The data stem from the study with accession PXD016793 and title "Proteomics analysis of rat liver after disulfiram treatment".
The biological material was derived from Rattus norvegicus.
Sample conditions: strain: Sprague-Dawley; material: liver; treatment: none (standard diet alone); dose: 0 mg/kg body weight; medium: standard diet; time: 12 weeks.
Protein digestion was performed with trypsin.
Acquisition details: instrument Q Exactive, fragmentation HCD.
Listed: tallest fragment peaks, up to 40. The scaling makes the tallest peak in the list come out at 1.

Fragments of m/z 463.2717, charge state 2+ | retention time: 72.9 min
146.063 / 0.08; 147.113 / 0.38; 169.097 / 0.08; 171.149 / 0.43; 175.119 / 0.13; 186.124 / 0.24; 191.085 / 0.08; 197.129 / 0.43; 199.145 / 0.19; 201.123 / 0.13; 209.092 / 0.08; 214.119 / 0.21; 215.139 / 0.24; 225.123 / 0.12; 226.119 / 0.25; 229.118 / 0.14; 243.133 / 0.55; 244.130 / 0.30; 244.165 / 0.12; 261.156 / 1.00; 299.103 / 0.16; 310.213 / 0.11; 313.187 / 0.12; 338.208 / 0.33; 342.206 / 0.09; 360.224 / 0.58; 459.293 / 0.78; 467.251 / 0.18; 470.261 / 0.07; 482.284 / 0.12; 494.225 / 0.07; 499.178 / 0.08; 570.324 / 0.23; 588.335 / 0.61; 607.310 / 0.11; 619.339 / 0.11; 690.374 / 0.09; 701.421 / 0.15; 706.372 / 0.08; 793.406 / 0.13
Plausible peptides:
1) [-18.0106]-ELLEVVNK (75%)
Marked peaks:
147.113: y1
171.149: internal-VV-CO
186.124: internal-VN-CO
197.129: a2
199.145: internal-VV
201.123: internal-EV-CO
214.119: internal-VN
215.139: internal-LE-CO
225.123: b2
229.118: internal-EV
243.133: internal-LE
244.130: y2-NH3
261.156: y2
310.213: a3
313.187: internal-VVN
338.208: b3
342.206: y6-H2O++
360.224: y3
459.293: y4
467.251: b4
570.324: y5-H2O
588.335: y5
701.421: y6